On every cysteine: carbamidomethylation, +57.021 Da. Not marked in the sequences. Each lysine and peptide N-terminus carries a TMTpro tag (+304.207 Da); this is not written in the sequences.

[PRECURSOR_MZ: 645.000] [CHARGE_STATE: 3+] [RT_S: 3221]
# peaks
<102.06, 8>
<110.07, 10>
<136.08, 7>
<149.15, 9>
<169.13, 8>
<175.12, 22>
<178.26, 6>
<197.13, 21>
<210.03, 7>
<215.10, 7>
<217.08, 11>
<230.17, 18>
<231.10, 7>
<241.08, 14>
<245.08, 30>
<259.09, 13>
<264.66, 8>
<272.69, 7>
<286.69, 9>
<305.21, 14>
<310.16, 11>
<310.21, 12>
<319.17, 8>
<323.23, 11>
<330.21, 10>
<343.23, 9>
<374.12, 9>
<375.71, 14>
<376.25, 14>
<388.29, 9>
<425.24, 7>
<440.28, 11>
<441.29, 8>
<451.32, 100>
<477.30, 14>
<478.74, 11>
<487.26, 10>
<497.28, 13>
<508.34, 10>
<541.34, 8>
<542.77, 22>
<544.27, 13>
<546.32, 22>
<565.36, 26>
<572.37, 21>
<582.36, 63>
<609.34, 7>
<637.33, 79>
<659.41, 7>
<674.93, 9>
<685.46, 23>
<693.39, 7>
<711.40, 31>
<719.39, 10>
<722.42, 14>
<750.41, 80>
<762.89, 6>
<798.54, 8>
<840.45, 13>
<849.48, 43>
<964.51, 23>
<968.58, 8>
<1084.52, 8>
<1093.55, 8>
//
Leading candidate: ATCLVDEEEMK
Probability correct: 99%
Modifications: only the fixed ones
Formula: C69[13C]14H139N15[15N]4O28S2
Theoretical neutral mass: 1931.9829 Da
Matched intensity: 57%
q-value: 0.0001
Protein's organism: Mus musculus
Precursor neutral mass: 1931.978 Da
Annotation:
451.32: y1
582.36: y2
711.40: y3
840.45: y4
1084.52: y6
376.25: b1
477.30: b2
637.33: b3
750.41: b4
849.48: b5
964.51: b6
1093.55: b7
693.39: y3-H2O
609.34: a3
722.42: a4
215.10: int VD
217.08: int DE-CO
231.10: int EE-CO
241.08: int EE-H2O
245.08: int DE
259.09: int EE
374.12: int DEE
102.06: Imm-E
305.21: cleaved tag

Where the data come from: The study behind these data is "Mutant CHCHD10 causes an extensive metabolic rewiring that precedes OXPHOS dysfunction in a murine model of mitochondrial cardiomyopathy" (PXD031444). The sample under study is from Mus musculus. Recorded for this sample: material: heart. The digest was prepared with trypsin. The instrument in this experiment was Orbitrap Fusion Lumos; ions were fragmented by HCD.